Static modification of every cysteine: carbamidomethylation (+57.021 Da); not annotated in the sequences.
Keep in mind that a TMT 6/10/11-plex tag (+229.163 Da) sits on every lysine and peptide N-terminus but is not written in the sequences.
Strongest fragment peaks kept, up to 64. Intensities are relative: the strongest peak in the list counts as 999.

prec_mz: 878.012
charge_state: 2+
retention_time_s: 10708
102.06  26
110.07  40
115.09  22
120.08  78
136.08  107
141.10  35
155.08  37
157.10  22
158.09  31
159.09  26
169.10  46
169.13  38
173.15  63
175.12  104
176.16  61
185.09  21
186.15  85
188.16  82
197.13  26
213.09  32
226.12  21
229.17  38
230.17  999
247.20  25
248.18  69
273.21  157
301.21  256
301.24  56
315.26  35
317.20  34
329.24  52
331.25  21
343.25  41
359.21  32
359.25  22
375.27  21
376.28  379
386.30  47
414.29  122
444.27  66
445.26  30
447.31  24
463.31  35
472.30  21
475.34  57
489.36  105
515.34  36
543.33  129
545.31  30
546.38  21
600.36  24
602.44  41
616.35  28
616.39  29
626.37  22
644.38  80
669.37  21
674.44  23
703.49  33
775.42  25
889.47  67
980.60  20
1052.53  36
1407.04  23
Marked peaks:
ion	m/z
y1 +K	376.28
y2 +I	489.36
y3 +L	602.44
y4 +T	703.49
y6 +NY	980.60
b1 +A	301.21
b2 +L	414.29
b3 +E	543.33
b4 +T	644.38
b5 +M	775.42
b6 +N	889.47
b7 +Y	1052.53
y1-NH3	359.25
b4-H2O	626.37
a1	273.21
a2	386.30
a3	515.34
a4	616.39
imm E	102.06
imm Y	136.08
cleaved tag	230.17
Proposed sequence: ALETMNYTLIK
Conf.: 99%
Calculated monoisotopic mass: 1754.0054 Da | Bond coverage: 10 of 10 | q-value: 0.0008 | Observed mass: 1754.009 Da

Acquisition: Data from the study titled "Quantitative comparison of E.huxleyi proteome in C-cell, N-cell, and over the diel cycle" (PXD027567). Sample origin: Emiliania huxleyi. The digesting enzyme was trypsin. Fragmentation was carried out by HCD, with Q Exactive HF as the instrument.